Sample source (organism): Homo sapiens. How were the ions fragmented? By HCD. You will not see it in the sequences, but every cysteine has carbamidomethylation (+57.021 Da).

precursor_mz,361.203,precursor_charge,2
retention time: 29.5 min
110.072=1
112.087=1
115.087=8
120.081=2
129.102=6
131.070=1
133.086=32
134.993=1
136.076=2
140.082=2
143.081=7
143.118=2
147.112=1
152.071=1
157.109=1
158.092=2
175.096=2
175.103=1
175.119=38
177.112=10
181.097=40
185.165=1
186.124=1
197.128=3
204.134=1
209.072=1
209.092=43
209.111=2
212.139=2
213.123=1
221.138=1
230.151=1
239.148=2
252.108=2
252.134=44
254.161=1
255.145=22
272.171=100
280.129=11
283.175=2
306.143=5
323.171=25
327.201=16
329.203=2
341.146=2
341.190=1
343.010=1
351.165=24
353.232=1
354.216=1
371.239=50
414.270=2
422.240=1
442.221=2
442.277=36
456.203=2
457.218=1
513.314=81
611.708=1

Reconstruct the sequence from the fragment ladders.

For the precursor at m/z 361.203 in charge state 2+, the neutral mass is 720.391 Da.

Starting from water plus a proton (19.018), the y series reads from the C-terminus:
y1 175.119: +156.101 = R
y2 272.171: +97.052 = P
y3 371.239: +99.068 = V
y4 442.277: +71.038 = A
y5 513.314: +71.037 = A
Last y ion to whole peptide (MH+): 208.08 = possibly A + H (order not shown)

Reading the b ions from the N-terminus, with a proton (1.007) as the start:
b2 209.092: +208.085 = possibly A + H (order not shown)
b3 280.129: +71.037 = A
b4 351.165: +71.036 = A
Delta (MH+ - H2O - last b): 352.22 = a gap (residues unknown)

The steps fix <208.085>AAVPR, where a mass stands for residues that they leave open.

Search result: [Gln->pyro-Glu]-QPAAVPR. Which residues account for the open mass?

208.085 Da is [Gln->pyro-Glu]-QP, whose residues add up to 208.085.
Its calculated mass is 720.392 Da, and the precursor gives 720.391.

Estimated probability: 98%
Peak assignments: imm(R-NH3) 112.09; internal AA-CO 115.09; internal AA 143.08; y1-H2O 157.11; y1-NH3 158.09; y1 175.12; a2 181.10; internal VP 197.13; b2 209.09; a3 252.13; y2-H2O 254.16; y2-NH3 255.15; y2 272.17; b3 280.13; a4 323.17; b4 351.17; y3-H2O 353.23; y3-NH3 354.22; y3 371.24; y4 442.28; y5 513.31